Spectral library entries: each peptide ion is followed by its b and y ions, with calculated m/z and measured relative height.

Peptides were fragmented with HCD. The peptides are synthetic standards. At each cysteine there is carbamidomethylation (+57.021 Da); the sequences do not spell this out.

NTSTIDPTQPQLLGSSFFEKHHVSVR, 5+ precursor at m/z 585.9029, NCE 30
MZ = 175.119 | rel = 19 | assignment = y1
MZ = 216.098 | rel = 36 | assignment = b2
MZ = 299.177 | rel = 4 | assignment = y5^2
MZ = 361.219 | rel = 15 | assignment = y3
MZ = 367.706 | rel = 14 | assignment = y6^2
MZ = 429.232 | rel = 4 | assignment = y10^3
MZ = 431.754 | rel = 6 | assignment = y7^2
MZ = 458.242 | rel = 5 | assignment = y11^3
MZ = 460.288 | rel = 17 | assignment = y4
MZ = 487.253 | rel = 6 | assignment = y12^3
MZ = 496.275 | rel = 6 | assignment = y8^2
MZ = 506.260 | rel = 13 | assignment = y13^3
MZ = 543.955 | rel = 6 | assignment = y14^3
MZ = 569.809 | rel = 26 | assignment = y9^2
MZ = 597.347 | rel = 26 | assignment = y5
MZ = 632.289 | rel = 25 | assignment = b6
MZ = 656.687 | rel = 73 | assignment = y17^3
MZ = 686.860 | rel = 21 | assignment = y11^2
MZ = 730.376 | rel = 22 | assignment = y12^2
MZ = 734.406 | rel = 33 | assignment = y6
MZ = 758.886 | rel = 100 | assignment = y13^2
MZ = 765.406 | rel = 5 | assignment = y20^3
MZ = 815.428 | rel = 71 | assignment = y14^2
MZ = 871.970 | rel = 60 | assignment = y15^2
MZ = 936.000 | rel = 7 | assignment = y16^2
MZ = 984.526 | rel = 20 | assignment = y17^2

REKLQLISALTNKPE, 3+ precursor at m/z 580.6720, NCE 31
MZ = 148.060 | rel = 10 | assignment = y1
MZ = 244.129 | rel = 2 | assignment = y4^2
MZ = 245.113 | rel = 100 | assignment = y2
MZ = 264.169 | rel = 2 | assignment = b4^2
MZ = 286.151 | rel = 5 | assignment = b2
MZ = 328.198 | rel = 4 | assignment = b5^2
MZ = 351.195 | rel = 2 | assignment = y6^2
MZ = 373.208 | rel = 16 | assignment = y3
MZ = 384.740 | rel = 56 | assignment = b6^2
MZ = 414.246 | rel = 10 | assignment = b3
MZ = 441.282 | rel = 32 | assignment = b7^2
MZ = 484.798 | rel = 7 | assignment = b8^2
MZ = 487.251 | rel = 17 | assignment = y4
MZ = 520.317 | rel = 20 | assignment = b9^2
MZ = 527.330 | rel = 9 | assignment = b4
MZ = 543.314 | rel = 2 | assignment = y10^2
MZ = 576.859 | rel = 8 | assignment = b10^2
MZ = 588.299 | rel = 35 | assignment = y5
MZ = 627.382 | rel = 5 | assignment = b11^2
MZ = 655.389 | rel = 18 | assignment = b5
MZ = 684.404 | rel = 8 | assignment = b12^2
MZ = 701.383 | rel = 22 | assignment = y6
MZ = 748.451 | rel = 13 | assignment = b13^2
MZ = 768.473 | rel = 20 | assignment = b6
MZ = 772.420 | rel = 17 | assignment = y7
MZ = 859.452 | rel = 63 | assignment = y8
MZ = 881.557 | rel = 10 | assignment = b7
MZ = 968.589 | rel = 2 | assignment = b8
MZ = 972.536 | rel = 12 | assignment = y9
MZ = 1039.626 | rel = 6 | assignment = b9
MZ = 1085.620 | rel = 1 | assignment = y10
MZ = 1152.710 | rel = 4 | assignment = b10
MZ = 1253.758 | rel = 2 | assignment = b11
MZ = 1367.801 | rel = 2 | assignment = b12

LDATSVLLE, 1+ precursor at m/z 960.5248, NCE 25
MZ = 229.118 | rel = 2 | assignment = b2
MZ = 261.145 | rel = 8 | assignment = y2
MZ = 300.155 | rel = 4 | assignment = b3
MZ = 374.229 | rel = 6 | assignment = y3
MZ = 473.297 | rel = 6 | assignment = y4
MZ = 488.235 | rel = 8 | assignment = b5
MZ = 560.329 | rel = 4 | assignment = y5
MZ = 587.304 | rel = 100 | assignment = b6
MZ = 661.377 | rel = 4 | assignment = y6
MZ = 700.388 | rel = 93 | assignment = b7
MZ = 813.472 | rel = 40 | assignment = b8